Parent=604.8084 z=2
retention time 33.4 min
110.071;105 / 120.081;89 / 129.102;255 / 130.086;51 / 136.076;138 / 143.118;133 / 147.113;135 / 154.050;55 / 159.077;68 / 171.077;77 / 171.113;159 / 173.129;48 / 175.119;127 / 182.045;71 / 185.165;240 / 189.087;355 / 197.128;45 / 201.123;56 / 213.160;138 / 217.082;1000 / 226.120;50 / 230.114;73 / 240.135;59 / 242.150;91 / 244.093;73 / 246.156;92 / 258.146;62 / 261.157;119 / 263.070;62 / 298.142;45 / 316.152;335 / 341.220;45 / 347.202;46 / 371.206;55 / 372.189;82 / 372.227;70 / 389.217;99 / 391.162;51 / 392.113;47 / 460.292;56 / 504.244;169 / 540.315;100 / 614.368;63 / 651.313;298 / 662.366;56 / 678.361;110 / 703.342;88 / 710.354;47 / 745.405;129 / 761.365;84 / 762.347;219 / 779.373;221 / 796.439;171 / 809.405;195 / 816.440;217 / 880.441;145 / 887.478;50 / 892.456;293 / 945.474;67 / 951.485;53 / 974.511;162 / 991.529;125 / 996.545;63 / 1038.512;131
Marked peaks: y1+ +R 175.119, y2+ +A 246.156, y3+ +T 347.202, y4+ +L 460.292, y6+ +AM[+15.9949] 678.361, y7+ +M 809.405, y8+ +A 880.441, y9+ +A 951.485, y10+ +S 1038.512, b2+ +VA 171.113, b3+ +S 258.146, y6-CH4SO+ 614.368, y7-CH4SO+ 745.405, y8-CH4SO+ 816.440, y9-CH4SO+ 887.478, y10-CH4SO+ 974.511, b3-H2O+ 240.135, a2+ 143.118
Peptide call: VASAAMAM[+15.9949]LTAR
Reliability: uncertain, 50%
Not ruled out: VASAAM[+15.9949]AMLTAR, uncertain, 40%

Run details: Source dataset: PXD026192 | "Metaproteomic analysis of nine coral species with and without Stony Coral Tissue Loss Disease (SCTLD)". Recorded for this sample: organism: Pseudodiploria clivosa; material: coral nubbin (tissue with skeleton). Protease: trypsin. MS used: Orbitrap Fusion Lumos.